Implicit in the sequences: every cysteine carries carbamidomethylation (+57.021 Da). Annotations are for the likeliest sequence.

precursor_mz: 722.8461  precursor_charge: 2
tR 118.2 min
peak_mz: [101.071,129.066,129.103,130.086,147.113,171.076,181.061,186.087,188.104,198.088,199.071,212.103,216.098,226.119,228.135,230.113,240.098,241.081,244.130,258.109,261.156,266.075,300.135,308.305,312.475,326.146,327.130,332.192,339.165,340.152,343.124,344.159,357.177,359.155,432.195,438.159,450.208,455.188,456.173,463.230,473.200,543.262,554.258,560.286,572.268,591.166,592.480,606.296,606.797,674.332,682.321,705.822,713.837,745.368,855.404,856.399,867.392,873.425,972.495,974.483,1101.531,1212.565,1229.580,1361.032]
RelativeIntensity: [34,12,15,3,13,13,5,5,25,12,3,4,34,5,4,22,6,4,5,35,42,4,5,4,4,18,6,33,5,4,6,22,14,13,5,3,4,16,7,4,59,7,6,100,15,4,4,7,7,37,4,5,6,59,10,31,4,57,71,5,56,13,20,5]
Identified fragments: imm(Q) = 101.07, y1-H2O = 129.10, y1-NH3 = 130.09, y1 = 147.11, internal AN = 186.09, a2 = 188.10, b2-H2O = 198.09, b2-NH3 = 199.07, internal NP = 212.10, b2 = 216.10, internal VQ = 228.14, internal TQ = 230.11, internal QE-H2O = 240.10, y2-NH3 = 244.13, internal QE = 258.11, y2 = 261.16, b3-H2O = 326.15, b3-NH3 = 327.13, y3 = 332.19, internal QEV-H2O = 339.17, b3 = 344.16, internal QEV = 357.18, internal TQE = 359.16, b4-H2O = 455.19, b4-NH3 = 456.17, y4 = 463.23, b4 = 473.20, y5-NH3 = 543.26, b5-H2O = 554.26, y5 = 560.29, b5 = 572.27, y11-H2O++ = 606.30, y11-H2O++ M+1 = 606.80, y6 = 674.33, b6-H2O = 682.32, prec-H2O++ = 713.84, y7 = 745.37, y8-NH3 = 856.40, b8-H2O = 867.39, y8 = 873.43, y9 = 972.50, y10 = 1101.53, y11-NH3 = 1212.57, y11 = 1229.58
Sequence: NTQEVQANPMANK
Match confidence: confident, 99%
PTMs: none
Elemental formula: C58H97N19O22S
Error: +0.0 ppm
Backbone bonds with an ion: 11 of 12
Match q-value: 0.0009
Measured neutral mass: 1443.678 Da
Order not fixed by the main ion series: N1-T2

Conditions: Sample conditions: organism: Helicobacter pylori. Peptides were produced with trypsin as the protease.